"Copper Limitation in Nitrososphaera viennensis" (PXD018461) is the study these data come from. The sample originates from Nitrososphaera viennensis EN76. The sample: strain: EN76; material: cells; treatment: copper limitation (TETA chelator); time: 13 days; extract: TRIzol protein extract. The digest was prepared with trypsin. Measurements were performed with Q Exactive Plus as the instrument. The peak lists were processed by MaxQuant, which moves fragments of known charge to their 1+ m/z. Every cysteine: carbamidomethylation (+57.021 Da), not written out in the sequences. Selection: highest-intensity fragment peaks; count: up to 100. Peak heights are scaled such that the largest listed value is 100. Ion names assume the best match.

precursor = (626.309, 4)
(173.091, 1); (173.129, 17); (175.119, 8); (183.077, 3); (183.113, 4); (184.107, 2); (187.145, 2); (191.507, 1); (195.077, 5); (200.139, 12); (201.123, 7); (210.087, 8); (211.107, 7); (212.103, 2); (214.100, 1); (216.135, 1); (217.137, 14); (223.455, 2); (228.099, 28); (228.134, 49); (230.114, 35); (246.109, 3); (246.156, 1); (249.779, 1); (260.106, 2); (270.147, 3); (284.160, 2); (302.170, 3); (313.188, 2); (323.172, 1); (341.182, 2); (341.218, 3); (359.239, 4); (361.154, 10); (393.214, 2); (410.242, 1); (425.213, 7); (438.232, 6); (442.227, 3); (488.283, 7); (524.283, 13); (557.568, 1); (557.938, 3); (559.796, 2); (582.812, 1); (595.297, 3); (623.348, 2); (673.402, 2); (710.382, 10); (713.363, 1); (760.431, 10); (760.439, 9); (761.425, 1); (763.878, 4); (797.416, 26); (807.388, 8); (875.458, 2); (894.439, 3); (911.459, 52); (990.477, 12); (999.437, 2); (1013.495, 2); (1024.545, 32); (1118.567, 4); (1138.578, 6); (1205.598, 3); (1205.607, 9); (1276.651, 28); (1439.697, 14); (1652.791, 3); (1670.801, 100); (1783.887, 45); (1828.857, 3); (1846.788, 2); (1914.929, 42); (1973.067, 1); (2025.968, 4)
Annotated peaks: 175.119 -> y1+, 246.156 -> y2+, 359.239 -> y3+, 488.283 -> y4+, 673.402 -> y6+, 760.431 -> y7+, 875.458 -> y8+, 438.232 -> y8++, 990.477 -> y9+, 1118.567 -> y10+, 559.796 -> y10++, 1205.607 -> y11+, 1276.651 -> y12+, 1439.697 -> y13+, 763.878 -> y14++, 807.388 -> y15++, 1670.801 -> y16+, 1783.887 -> y17+, 595.297 -> y17+++, 1914.929 -> y18+, 246.109 -> b3+, 1652.791 -> y16-H2O+, 2025.968 -> y19-NH3+, 1013.495 -> y19-NH3++, 228.099 -> b3-H2O+, 341.182 -> b4-H2O+, 442.227 -> b5-H2O+, 173.129 -> SL-CO internal, 183.113 -> SL-H2O internal, 201.123 -> SL internal, 212.103 -> TQ-H2O internal, 216.135 -> SK internal, 230.114 -> TQ internal, 260.106 -> QM internal, 284.160 -> SLT-H2O internal, 302.170 -> SLT internal, 361.154 -> TQM internal
Suggested sequence: ASSLTQMIGSSYASKDDSGKEIAR
Estimated confidence: very strong, 99%
Next best: none
Modifications: none; Calculated monoisotopic mass: 2501.2068 Da; Bond coverage: 18 of 23; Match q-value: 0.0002; Taxon: Nitrososphaera viennensis; Order not shown by the fragments: A1-S3, L4-Q6, G19-K20